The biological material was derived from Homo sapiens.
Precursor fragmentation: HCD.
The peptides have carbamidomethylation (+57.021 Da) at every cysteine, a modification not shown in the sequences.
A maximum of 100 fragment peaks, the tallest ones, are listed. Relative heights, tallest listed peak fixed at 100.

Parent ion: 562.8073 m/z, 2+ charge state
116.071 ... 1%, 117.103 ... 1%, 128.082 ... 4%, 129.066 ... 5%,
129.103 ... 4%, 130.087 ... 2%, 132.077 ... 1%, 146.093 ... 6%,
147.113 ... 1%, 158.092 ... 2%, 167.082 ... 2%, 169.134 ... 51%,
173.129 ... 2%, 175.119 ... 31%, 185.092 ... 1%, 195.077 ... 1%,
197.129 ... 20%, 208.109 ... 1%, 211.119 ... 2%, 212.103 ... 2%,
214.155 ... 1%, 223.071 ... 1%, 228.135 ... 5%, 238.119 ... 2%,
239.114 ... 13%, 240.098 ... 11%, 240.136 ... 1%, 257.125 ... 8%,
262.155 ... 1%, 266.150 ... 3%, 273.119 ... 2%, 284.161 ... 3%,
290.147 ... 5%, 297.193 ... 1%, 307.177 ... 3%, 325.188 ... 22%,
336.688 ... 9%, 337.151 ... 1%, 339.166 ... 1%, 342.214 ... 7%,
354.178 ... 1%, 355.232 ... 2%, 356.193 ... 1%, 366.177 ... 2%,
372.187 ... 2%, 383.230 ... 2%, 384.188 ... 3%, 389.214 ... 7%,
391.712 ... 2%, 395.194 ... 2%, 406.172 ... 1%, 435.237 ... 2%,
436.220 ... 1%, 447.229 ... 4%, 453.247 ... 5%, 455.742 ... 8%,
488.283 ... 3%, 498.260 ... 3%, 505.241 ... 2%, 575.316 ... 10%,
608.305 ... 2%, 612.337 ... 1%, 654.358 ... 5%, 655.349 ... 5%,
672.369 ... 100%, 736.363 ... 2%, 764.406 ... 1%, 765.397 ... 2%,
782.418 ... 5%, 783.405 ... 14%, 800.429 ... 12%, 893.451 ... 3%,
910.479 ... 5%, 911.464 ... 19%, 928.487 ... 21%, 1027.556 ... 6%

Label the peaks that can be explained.
- y1, 175.119
- y2, 290.147
- y3, 389.214
- y4, 488.283
- y5, 575.316
- y6, 672.369
- y6^2, 336.688
- y7, 800.429
- y8, 928.487
- y9, 1027.556
- b2, 197.129
- b3, 325.188
- b4, 453.247
- y1-17, 158.092
- y2-17, 273.119
- y3-17, 372.187
- y6-18, 654.358
- y6-17, 655.349
- y7-18, 782.418
- y7-17, 783.405
- y7-18^2, 391.712
- y8-18, 910.479
- y8-17, 911.464
- y8-18^2, 455.742
- b3-18, 307.177
- b4-18, 435.237
- b4-17, 436.220
- a2, 169.134
- a3, 297.193
- internal PS-18, 167.082
- internal PS, 185.092
- internal VQ, 228.135
- internal QQ, 257.125
- internal PSV-18, 266.150
- internal PSV, 284.161
- internal QQP, 354.178
- internal VQQ, 356.193
- internal PSVV, 383.230
- internal PSVVD, 498.260

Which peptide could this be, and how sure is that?
PVQQPSVVDR
Estimated confidence: 0.99

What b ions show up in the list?
b2, b3 and b4.

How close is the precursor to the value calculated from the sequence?
The m/z calculates to 562.8066, so the error is +1.3 ppm.

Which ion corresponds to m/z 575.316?
At m/z 575.316 the ion is y5, which denotes the last 5 residues (SVVDR), charge 1+.